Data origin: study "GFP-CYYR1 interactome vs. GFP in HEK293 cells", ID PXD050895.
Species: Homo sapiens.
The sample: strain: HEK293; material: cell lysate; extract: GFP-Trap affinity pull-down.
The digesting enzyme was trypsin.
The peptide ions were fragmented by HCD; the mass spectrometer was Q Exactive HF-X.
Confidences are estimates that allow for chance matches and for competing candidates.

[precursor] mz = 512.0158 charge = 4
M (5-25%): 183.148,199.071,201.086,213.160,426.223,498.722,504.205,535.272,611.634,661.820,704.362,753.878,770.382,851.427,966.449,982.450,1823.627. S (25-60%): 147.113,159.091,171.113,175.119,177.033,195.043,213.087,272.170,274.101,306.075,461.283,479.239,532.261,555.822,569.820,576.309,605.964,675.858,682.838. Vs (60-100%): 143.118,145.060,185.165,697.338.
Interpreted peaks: no ion series assigned
Ranking: unknown
Observed mass: 2044.034 Da